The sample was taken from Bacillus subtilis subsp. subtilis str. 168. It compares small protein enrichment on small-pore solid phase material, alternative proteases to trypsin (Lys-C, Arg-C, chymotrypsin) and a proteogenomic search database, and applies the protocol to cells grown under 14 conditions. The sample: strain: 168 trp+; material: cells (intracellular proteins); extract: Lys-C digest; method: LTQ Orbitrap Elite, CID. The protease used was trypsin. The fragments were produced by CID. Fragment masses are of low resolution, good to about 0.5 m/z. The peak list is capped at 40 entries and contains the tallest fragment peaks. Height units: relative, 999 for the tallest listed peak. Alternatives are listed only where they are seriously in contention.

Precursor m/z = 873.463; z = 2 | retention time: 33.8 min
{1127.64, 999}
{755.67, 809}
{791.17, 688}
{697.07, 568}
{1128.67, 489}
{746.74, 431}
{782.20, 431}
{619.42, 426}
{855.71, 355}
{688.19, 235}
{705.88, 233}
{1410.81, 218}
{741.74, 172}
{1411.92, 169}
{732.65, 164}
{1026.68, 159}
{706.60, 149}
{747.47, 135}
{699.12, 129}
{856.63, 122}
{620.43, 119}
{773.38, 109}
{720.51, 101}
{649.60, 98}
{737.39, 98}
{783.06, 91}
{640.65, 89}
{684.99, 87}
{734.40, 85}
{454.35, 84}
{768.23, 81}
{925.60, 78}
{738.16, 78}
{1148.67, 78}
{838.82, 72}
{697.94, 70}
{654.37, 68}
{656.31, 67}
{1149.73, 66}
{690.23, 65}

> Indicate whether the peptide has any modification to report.
No modifications to list.

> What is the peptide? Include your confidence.
VIANAEGNRTTPSVVAF [0.99]

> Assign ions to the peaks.
1127.64 b11 | 755.67 b15++ | 791.17 b16++ | 1128.67 b11 M+1 | 619.42 y6 | 705.88 b14++ | 1410.81 b14 | 1411.92 b14 M+1 | 1026.68 b10 | 620.43 y6 M+1 | 720.51 y7 | 925.60 b9 | 1148.67 y11 | 656.31 b13++ | 1149.73 y11 M+1

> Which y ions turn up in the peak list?
y6, y7 and y11.

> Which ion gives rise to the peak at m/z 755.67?
It is b15++ at m/z 755.67: the first 15 residues (VIANAEGNRTTPSVV), charge 2+.